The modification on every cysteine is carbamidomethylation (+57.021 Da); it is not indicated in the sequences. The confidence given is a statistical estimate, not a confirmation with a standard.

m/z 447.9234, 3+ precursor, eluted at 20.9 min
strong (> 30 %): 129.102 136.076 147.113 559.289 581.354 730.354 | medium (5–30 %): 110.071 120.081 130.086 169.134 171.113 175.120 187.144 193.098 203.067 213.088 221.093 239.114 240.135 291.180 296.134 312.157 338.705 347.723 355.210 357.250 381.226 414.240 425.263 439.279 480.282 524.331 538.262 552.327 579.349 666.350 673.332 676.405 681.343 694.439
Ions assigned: y1+ +K (147.113), y4+ +SFV (480.282), y5+ +V (579.349), y6+ +P (676.405), y6++ (338.705), y10++ (552.327), y11+++ +H (414.240), b2+ +TH (239.114), b3+ +G (296.134), b5+ +LE (538.262), y1-H2O+ (129.102), y1-NH3+ (130.086), imm H (110.071), imm F (120.081)
Suggested sequence: THGLEKPVSFVK (0.99)
Elemental formula: C62H100N16O17
Calculated mass: 1340.7452 Da
Mass error: +2.3 ppm
Explained intensity: 37%
Cleavages seen: 8 of 11
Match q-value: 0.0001
Observed mass: 1340.748 Da
Likely co-fragmented peptide: SDLGVHLR [z=2] - y1+ (175.120), b2+ (203.067), y3+ (425.263), y4+ (524.331), y5+ (581.354), y6+ (694.439)

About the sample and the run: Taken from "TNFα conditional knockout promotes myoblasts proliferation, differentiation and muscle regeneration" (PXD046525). The origin of the sample is Mus musculus. Sample conditions: material: primary myoblasts; genotype: floxed control (Tnf flox); time: 2 days differentiation; extract: nuclear protein fraction. Digest: trypsin. Setup: Orbitrap Exploris 480, HCD.